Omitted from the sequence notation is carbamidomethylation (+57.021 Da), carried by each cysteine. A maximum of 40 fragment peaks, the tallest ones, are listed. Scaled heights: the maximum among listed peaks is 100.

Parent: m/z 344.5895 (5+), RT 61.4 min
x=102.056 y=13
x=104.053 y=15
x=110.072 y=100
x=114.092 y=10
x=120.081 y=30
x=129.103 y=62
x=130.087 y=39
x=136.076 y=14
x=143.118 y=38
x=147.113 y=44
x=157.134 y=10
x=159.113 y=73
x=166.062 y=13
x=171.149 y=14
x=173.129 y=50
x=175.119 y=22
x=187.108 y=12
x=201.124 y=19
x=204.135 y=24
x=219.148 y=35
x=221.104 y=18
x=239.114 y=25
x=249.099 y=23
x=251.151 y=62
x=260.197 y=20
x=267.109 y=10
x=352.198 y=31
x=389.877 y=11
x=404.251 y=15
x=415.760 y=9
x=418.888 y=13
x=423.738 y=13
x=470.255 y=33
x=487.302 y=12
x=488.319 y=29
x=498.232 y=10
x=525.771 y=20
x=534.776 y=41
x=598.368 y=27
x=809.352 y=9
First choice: LHTLSVEHQREELK (high, 99%)
Formula: C74H123N23O24
Error: -0.0 ppm
Cleavages seen: 8 of 13
Organism: Homo sapiens
Order not shown by the fragments: L1-H2, H8-E12
Assignments: {"immonium H": 110.07, "b2": 251.15, "y1-H2O": 129.10, "y1": 147.11, "y8++": 534.78, "y1-NH3": 130.09, "y7++": 470.26, "b3": 352.20, "y2": 260.20, "y8-H2O++": 525.77, "y10+++": 418.89, "immonium E": 102.06, "y9+++": 389.88}

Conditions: The sample comes from Homo sapiens. Method used for fragmentation: HCD.